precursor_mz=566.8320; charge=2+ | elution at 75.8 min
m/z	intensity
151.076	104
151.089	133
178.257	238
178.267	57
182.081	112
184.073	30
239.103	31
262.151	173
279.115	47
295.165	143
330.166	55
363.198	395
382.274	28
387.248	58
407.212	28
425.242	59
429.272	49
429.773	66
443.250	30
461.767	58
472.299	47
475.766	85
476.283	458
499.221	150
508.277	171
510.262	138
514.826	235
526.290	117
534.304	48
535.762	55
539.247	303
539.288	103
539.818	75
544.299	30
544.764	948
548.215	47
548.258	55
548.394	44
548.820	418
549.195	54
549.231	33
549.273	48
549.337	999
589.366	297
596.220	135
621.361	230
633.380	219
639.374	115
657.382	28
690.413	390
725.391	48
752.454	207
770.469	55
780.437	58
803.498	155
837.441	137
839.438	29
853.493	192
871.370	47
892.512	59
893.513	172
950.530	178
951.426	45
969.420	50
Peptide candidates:
  ESILTLLTSR, probability 0.99
Elemental formula: C49H89N13O17
Precursor mass error: -0.4 ppm
Explained intensity: 28%
Bond coverage: 6 of 9
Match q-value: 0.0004
From protein: Annexin A5 (ANXA5, P08758)
Position in protein: 36-45
Measured neutral mass: 1131.649 Da
Ion assignments: 262.151 -> y2, 330.166 -> b3, 363.198 -> y3, 425.242 -> b4-H2O, 429.272 -> internal TLLT, 443.250 -> b4, 476.283 -> y4, 526.290 -> b5-H2O, 544.299 -> b5, 589.366 -> y5, 639.374 -> b6-H2O, 657.382 -> b6, 690.413 -> y6, 752.454 -> b7-H2O, 770.469 -> b7, 803.498 -> y7

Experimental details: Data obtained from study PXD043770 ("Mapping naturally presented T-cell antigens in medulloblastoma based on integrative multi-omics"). The origin of the sample is Homo sapiens. Sample conditions: material: brain tumor tissue; clinical group: medulloblastoma; extract: HLA class I immunoprecipitation (W6/32). Note that the peptides were measured with no protease digestion. Spectra were acquired by CID fragmentation; the instrument was Orbitrap Fusion Lumos.